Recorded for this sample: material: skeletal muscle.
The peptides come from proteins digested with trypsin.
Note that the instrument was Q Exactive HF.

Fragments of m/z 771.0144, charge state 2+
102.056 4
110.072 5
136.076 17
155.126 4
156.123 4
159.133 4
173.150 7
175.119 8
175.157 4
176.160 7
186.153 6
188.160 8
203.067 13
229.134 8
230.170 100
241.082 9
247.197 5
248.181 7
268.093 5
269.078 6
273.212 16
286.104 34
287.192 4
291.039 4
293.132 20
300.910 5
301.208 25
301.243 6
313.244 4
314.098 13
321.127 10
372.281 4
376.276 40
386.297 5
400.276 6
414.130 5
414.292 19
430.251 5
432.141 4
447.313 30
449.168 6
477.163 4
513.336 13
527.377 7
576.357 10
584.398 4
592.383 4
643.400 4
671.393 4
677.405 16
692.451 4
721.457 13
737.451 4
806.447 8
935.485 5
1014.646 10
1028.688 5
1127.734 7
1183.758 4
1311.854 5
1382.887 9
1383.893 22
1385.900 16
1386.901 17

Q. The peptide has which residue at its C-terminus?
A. K, lysine.

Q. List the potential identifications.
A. (tmt)-ALLGSK(tmt)HK(tmt) (firm)

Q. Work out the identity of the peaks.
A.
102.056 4 ?
110.072 5 H immonium
136.076 17 ?
155.126 4 ?
156.123 4 ?
159.133 4 ?
173.150 7 ?
175.119 8 ?
175.157 4 ?
176.160 7 ?
186.153 6 ?
188.160 8 ?
203.067 13 ?
229.134 8 ?
230.170 100 cleaved tag
241.082 9 ?
247.197 5 ?
248.181 7 ?
268.093 5 ?
269.078 6 ?
273.212 16 a1
286.104 34 ?
287.192 4 ?
291.039 4 ?
293.132 20 ?
300.910 5 ?
301.208 25 b1
301.243 6 ?
313.244 4 ?
314.098 13 ?
321.127 10 ?
372.281 4 ?
376.276 40 y1
386.297 5 a2
400.276 6 ?
414.130 5 ?
414.292 19 b2
430.251 5 ?
432.141 4 ?
447.313 30 ?
449.168 6 ?
477.163 4 ?
513.336 13 y2
527.377 7 b3
576.357 10 ?
584.398 4 b4
592.383 4 ?
643.400 4 ?
671.393 4 ?
677.405 16 ?
692.451 4 ?
721.457 13 ?
737.451 4 ?
806.447 8 ?
935.485 5 ?
1014.646 10 y5
1028.688 5 b6
1127.734 7 y6
1183.758 4 ?
1311.854 5 ?
1382.887 9 ?
1383.893 22 ?
1385.900 16 ?
1386.901 17 ?

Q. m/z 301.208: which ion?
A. The signal at m/z 301.208 is annotated b1: the first residue (A), charge 1+.

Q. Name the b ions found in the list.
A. b1, b2, b3, b4 and b6.